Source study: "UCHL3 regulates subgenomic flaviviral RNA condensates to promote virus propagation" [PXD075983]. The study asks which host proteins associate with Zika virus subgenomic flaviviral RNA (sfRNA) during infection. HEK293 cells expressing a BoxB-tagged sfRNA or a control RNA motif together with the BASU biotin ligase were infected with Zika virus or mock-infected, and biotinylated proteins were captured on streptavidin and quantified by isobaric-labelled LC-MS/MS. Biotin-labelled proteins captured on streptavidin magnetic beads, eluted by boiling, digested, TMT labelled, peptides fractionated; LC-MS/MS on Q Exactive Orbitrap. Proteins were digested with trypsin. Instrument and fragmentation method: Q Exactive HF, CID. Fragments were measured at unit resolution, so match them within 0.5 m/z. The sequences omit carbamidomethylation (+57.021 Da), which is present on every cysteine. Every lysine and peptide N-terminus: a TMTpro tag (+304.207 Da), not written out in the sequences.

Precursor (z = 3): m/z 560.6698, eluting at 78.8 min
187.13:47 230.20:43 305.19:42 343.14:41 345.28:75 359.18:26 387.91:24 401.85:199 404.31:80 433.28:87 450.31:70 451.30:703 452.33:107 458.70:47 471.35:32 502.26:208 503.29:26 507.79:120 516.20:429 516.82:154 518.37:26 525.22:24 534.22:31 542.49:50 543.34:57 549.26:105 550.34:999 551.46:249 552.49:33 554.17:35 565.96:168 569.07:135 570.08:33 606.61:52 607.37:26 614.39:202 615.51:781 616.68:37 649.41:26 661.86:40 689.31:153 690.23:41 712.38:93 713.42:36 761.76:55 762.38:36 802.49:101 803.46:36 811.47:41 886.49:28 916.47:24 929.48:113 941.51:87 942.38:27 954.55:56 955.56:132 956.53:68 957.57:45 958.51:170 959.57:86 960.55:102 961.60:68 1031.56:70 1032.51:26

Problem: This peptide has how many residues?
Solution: Its length is 9 residues.

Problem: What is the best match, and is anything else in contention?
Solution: QQQLNDVVK (high)

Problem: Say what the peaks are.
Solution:
mz,ion
401.85,b4 2+
433.28,b1
451.30,y1
452.33,y1 isotope
458.70,b5 2+
516.20,b6 2+
543.34,b2-H2O
550.34,y2
551.46,y2 isotope
565.96,b7 2+
615.51,b8 2+
649.41,y3
689.31,b3
690.23,b3 isotope
802.49,b4
803.46,b4 isotope
916.47,b5
1031.56,b6
1032.51,b6 isotope